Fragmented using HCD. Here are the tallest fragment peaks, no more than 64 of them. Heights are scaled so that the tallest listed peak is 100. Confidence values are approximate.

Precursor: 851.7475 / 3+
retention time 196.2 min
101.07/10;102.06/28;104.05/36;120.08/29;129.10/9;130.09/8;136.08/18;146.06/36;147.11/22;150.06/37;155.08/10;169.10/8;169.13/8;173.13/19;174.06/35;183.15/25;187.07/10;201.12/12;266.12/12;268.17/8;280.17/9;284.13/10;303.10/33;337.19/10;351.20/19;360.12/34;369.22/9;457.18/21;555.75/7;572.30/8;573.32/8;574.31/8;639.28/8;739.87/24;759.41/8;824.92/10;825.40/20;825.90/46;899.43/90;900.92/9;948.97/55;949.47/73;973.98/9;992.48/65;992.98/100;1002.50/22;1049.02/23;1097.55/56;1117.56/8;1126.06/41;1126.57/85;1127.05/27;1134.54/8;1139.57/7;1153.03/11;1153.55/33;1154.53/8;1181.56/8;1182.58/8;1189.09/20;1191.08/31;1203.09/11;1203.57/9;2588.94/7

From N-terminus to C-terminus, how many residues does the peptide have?
A total of 23 residues.

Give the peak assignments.
150.06 [y1 +M]; 739.87 [y13++]; 825.90 [y15++ +GD]; 899.43 [y16++ +F]; 948.97 [y17++ +V]; 992.48 [y18++ +S]; 1049.02 [y19++ +L]; 1097.55 [y20++ +P]; 1126.06 [y21++ +G]; 174.06 [b1 +(+42.01)-M]; 303.10 [b2 +E]; 360.12 [b3 +G]; 457.18 [b4 +P]; 1117.56 [y21-NH3++]; 639.28 [b6-H2O]; 146.06 [a1]; 155.08 [internal GP]; 173.13 [internal LS-CO]; 187.07 [internal EG]; 201.12 [internal LS]; 266.12 [internal EGP-H2O]; 268.17 [internal GPL]; 284.13 [internal EGP]; 101.07 [immonium Q]; 102.06 [immonium E]; 104.05 [immonium M]; 120.08 [immonium F]; 949.47 [y17++ 13C]; 992.98 [y18++ 13C]; 1126.57 [y21++ 13C]

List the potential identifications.
- (+42.01)-MEGPLSVFGDRSTGETIRSQNVM (0.99)

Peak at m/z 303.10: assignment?
Ion b2 is the peak at m/z 303.10: the first 2 residues (ME), charge 1+.

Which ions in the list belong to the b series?
b1, b2, b3 and b4.

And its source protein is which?
T-complex protein 1 subunit alpha (TCP1, P17987), residues 1 to 23.

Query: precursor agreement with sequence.
With a calculated m/z of 851.7406, the error comes to +8.1 ppm.